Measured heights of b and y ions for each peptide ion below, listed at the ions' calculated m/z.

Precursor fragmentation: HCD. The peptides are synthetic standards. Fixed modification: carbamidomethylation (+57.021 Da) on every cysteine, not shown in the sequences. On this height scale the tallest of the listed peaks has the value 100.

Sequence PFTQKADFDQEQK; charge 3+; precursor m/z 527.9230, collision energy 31
	147.113 [41] y1
	245.128 [42] b2
	275.171 [18] y2
	301.668 [4] b5++
	324.153 [6] y5++
	337.187 [9] b6++
	346.176 [8] b3
	394.701 [17] b7++
	404.214 [10] y3
	468.235 [4] b8++
	474.235 [9] b4
	525.748 [22] b9++
	532.273 [20] y4
	554.767 [24] y9++
	589.777 [5] b10++
	602.330 [7] b5
	618.796 [12] y10++
	647.299 [26] y5
	654.299 [11] b11++
	669.320 [100] y11++
	742.854 [85] y12++
	788.394 [7] b7
	794.368 [21] y6
	909.395 [25] y7
	980.432 [25] y8
	1108.527 [16] y9

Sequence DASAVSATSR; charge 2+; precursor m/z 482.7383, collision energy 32
	175.119 [9] y1
	187.071 [27] b2
	262.151 [2] y2
	274.103 [17] b3
	345.140 [10] b4
	363.199 [7] y3
	434.236 [16] y4
	521.268 [100] y5
	620.336 [61] y6
	691.373 [32] y7
	778.405 [32] y8

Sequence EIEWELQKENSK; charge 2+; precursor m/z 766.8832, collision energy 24
	147.113 [10] y1
	234.145 [17] y2
	243.134 [23] b2
	348.188 [21] y3
	372.177 [37] b3
	477.230 [20] y4
	488.259 [3] y8++
	558.256 [13] b4
	581.299 [60] y9++
	605.325 [27] y5
	645.820 [100] y10++
	687.298 [24] b5
	693.830 [6] b11++
	702.362 [22] y11++
	733.384 [35] y6
	800.383 [12] b6
	846.468 [52] y7
	928.441 [10] b7
	975.511 [45] y8
	1056.536 [2] b8
	1161.590 [48] y9
	1185.579 [14] b9
	1290.632 [28] y10
	1299.622 [9] b10
	1386.654 [8] b11

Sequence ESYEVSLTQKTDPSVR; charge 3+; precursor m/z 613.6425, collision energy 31
	175.119 [11] y1
	217.082 [5] b2
	458.272 [100] y4
	516.278 [12] y9++
	572.820 [4] y10++
	573.299 [10] y5
	616.336 [48] y11++
	665.870 [40] y12++
	674.347 [21] y6
	730.391 [31] y13++
	802.442 [15] y7
	811.923 [9] y14++
	855.439 [4] y15++
	930.500 [5] y8
	1031.548 [3] y9
	1165.573 [3] b10

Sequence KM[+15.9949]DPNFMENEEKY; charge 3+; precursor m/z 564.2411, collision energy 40
	182.081 [100] y1
	276.138 [6] b2
	310.176 [29] y2
	375.168 [4] b6++
	391.165 [30] b3
	439.219 [10] y3
	568.261 [3] y4
	602.253 [55] y9++
	602.260 [55] b5
	682.304 [9] y5
	749.329 [22] b6
	811.347 [11] y6
	942.387 [3] y7

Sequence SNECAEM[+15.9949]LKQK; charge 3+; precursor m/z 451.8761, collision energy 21
	147.113 [12] y1
	202.082 [29] b2
	331.125 [17] b3
	396.718 [18] y6++
	432.236 [40] y7++
	512.252 [45] y8++
	576.773 [100] y9++
	604.258 [19] b10++
	633.794 [11] y10++

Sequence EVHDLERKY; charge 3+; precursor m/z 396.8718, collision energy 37
	182.081 [49] y1
	229.118 [16] b2
	233.642 [10] y3++
	298.164 [3] y4++
	310.176 [19] y2
	354.706 [24] y5++
	366.177 [17] b3
	412.219 [17] y6++
	440.220 [15] b7++
	466.277 [44] y3
	480.749 [77] y7++
	504.267 [17] b8++
	530.283 [3] y8++
	595.320 [72] y4
	708.404 [65] y5
	823.431 [100] y6
	879.432 [2] b7
	960.490 [1] y7

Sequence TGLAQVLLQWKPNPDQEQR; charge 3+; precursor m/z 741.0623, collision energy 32
	159.076 [12] b2
	175.119 [17] y1
	272.160 [31] b3
	343.198 [13] b4
	471.256 [12] b5
	556.278 [7] y9++
	560.279 [18] y4
	649.318 [8] y10++
	769.889 [15] y12++
	772.358 [15] y6
	826.431 [32] y13++
	875.965 [17] y14++
	939.995 [12] y15++
	975.513 [19] y16++
	983.454 [100] y8
	1111.549 [14] y9
	1297.628 [10] y10

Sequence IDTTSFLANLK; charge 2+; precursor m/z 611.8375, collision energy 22
	147.113 [8] y1
	229.118 [100] b2
	260.197 [9] y2
	330.166 [30] b3
	374.240 [22] y3
	396.734 [1] y7++
	431.214 [11] b4
	445.277 [36] y4
	447.258 [1] y8++
	497.782 [32] y9++
	518.246 [9] b5
	555.295 [3] y10++
	558.361 [34] y5
	665.314 [8] b6
	705.429 [50] y6
	778.398 [6] b7
	792.461 [81] y7
	849.435 [4] b8
	893.509 [46] y8
	963.478 [3] b9
	994.557 [86] y9
	1076.562 [3] b10
	1109.584 [38] y10

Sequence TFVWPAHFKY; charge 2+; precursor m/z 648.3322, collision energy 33
	182.081 [11] y1
	249.123 [100] b2
	310.176 [9] y2
	348.192 [27] b3
	381.700 [6] y6++
	457.245 [6] y3
	474.740 [4] y7++
	534.271 [7] b4
	594.303 [18] y4
	665.341 [5] y5
	762.393 [80] y6
	948.473 [51] y7
	1047.541 [23] y8

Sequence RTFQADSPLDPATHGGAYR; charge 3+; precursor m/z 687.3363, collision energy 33
	175.119 [15] y1
	330.664 [26] y6++
	360.177 [5] b6++
	381.188 [29] y7++
	403.693 [5] b7++
	416.707 [5] y8++
	465.233 [100] y9++
	466.241 [9] y4
	522.747 [5] y10++
	523.262 [39] y5
	533.283 [7] b4
	604.320 [5] b5
	627.815 [7] y12++
	660.321 [28] y6
	719.347 [37] b6
	728.844 [5] y14++
	761.369 [29] y7
	806.379 [30] b7
	832.406 [13] y8
	929.459 [44] y9
	1016.516 [8] b9
	1044.486 [12] y10
	1131.543 [69] b10
	1400.680 [5] b13

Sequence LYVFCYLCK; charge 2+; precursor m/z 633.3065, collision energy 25
	147.113 [21] y1
	277.155 [100] b2
	307.143 [21] y2
	376.223 [26] b3
	420.228 [12] y3
	495.233 [12] y7++
	583.291 [12] y4
	890.390 [75] y6
	989.458 [88] y7

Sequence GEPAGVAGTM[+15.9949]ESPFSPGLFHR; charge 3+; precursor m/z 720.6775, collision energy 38
	175.119 [37] y1
	187.071 [17] b2
	284.124 [11] b3
	312.178 [14] y2
	355.161 [4] b4
	363.706 [24] y6++
	407.222 [6] y7++
	412.183 [4] b5
	459.246 [17] y3
	511.251 [3] b6
	572.330 [8] y4
	582.288 [2] b7
	629.352 [23] y5
	637.320 [3] y11++
	726.405 [100] y6
	813.437 [49] y7
	960.505 [18] y8
	1057.558 [75] y9
	1144.590 [16] y10
	1273.632 [10] y11